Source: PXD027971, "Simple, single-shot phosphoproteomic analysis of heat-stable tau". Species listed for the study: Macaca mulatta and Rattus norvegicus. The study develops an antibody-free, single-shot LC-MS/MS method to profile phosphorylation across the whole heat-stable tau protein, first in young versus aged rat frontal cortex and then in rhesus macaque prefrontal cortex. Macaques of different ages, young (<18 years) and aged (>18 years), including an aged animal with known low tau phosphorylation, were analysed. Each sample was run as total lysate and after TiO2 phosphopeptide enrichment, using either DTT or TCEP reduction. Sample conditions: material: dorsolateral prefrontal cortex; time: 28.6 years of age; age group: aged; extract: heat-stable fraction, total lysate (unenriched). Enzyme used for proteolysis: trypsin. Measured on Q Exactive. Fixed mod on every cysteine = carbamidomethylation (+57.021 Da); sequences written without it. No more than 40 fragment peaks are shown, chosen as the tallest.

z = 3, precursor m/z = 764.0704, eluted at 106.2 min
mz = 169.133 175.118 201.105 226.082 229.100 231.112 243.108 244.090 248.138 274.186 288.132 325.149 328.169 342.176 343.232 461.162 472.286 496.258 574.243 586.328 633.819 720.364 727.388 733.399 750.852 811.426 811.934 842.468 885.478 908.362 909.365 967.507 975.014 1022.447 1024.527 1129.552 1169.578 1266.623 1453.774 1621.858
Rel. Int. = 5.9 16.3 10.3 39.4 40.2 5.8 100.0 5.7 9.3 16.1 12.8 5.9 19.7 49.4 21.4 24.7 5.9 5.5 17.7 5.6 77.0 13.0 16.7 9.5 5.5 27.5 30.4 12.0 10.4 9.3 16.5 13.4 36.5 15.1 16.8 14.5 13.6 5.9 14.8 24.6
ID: NQVPMVPAPVKDEGPMVSAPVK
ID confidence: high, 90%
Modified residues: none
Monoisotopic mass: 2289.1861 Da
Error: +1.4 ppm
Matched intensity: 58%
Bond coverage: 7 of 21
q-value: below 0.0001
Interpreted peaks:
ion	m/z
internal-PM-CO	201.105
b2-NH3	226.082
internal-PM	229.100
b2	243.108
b3-NH3	325.149
internal-VPM	328.169
b3	342.176
y3	343.232
internal-PMVPA	496.258
y14²⁺	727.388
y16²⁺	811.426
y16²⁺+i	811.934
y9	885.478
y19²⁺	975.014
y11	1129.552
y14	1453.774
y16	1621.858